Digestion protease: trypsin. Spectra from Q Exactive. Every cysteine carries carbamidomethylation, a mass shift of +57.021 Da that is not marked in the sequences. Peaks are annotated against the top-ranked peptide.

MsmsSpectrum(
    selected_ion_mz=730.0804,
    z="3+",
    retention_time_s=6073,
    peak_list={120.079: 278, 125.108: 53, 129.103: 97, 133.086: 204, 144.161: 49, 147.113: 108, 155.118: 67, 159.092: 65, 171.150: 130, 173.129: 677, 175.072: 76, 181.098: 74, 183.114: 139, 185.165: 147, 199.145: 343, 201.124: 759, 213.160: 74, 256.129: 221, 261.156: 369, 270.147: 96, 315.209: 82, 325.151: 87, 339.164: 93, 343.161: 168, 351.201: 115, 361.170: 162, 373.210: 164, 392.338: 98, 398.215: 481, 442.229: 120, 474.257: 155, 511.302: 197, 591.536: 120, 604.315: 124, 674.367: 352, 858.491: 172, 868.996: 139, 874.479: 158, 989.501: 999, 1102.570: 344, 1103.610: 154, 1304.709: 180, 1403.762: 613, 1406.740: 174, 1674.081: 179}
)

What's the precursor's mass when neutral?
A neutral mass of 2187.219 Da follows from (m/z − 1.00728) × 3.

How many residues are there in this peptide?
Residues: 20.

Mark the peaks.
{"147.113": "y(1)", "261.156": "y(2)", "398.215": "y(3)", "511.302": "y(4)", "674.367": "y(5)", "874.479": "y(7)", "989.501": "y(8)", "1403.762": "y(12)", "201.124": "b(2)", "474.257": "b(5)", "129.103": "y(1)-H2O", "183.114": "b(2)-H2O", "270.147": "b(3)-H2O", "173.129": "a(2)", "171.150": "int VV-CO", "175.072": "int SS", "185.165": "int VI-CO", "199.145": "int VV", "213.160": "int VI", "361.170": "int SSSV", "373.210": "int SSVV"}

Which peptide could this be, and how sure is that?
  LSSSVVVITSLLN[+0.9840]SLYLHNK (prob. 99%)

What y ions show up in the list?
y1, y2, y3, y4, y5, y7, y8 and y12.

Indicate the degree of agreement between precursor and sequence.
The calculated m/z comes out at 730.0790, for an error of +2.0 ppm.

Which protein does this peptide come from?
TMEM205-like domain-containing protein (PF3D7_1237700, Q8I546), residues 132 to 151.